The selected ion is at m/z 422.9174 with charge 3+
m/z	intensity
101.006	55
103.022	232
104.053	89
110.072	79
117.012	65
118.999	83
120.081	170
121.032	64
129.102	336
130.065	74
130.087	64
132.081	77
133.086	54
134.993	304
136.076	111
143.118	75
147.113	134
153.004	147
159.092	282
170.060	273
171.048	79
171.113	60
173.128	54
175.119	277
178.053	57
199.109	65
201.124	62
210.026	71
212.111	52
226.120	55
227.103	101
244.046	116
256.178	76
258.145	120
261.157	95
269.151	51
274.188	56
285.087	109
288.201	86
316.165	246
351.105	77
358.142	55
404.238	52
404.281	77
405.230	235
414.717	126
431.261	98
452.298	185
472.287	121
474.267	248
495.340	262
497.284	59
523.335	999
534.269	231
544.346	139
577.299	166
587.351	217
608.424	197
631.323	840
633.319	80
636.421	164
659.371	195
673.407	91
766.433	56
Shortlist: {"RVPVALPEMVR": "confident"}
Modified residues: none; Precursor error: +2.0 ppm; Share of listed intensity explained: 43%; Backbone bonds with an ion: 8 of 10; Protein match: Spermatogenesis-associated protein 20 (Spata20, Q80YT5); Organism: Mus musculus; Precursor neutral mass: 1265.730 Da; Stretches of unproven order: R1-V2, P3-V4
Fragment ions: {"104.053": "imm(M)", "120.081": "b2-NH3^2+", "175.119": "y1", "256.178": "b2", "274.188": "y2", "316.165": "y5^2+", "358.142": "internal PEM", "405.230": "y3", "452.298": "b4", "495.340": "a5", "497.284": "b9^2+", "523.335": "b5", "534.269": "y4", "608.424": "a6", "631.323": "y5", "636.421": "b6"}

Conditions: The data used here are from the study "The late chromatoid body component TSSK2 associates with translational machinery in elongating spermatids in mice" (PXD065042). The origin of the sample is Mus musculus. Sample details: strain: C57BL/6; material: testis lysate; treatment: anti-TSSK2 immunoprecipitation; extract: co-immunoprecipitation on Protein G beads. Peptides were generated by digestion with trypsin. Note that the data were acquired on Q Exactive HF with HCD fragmentation.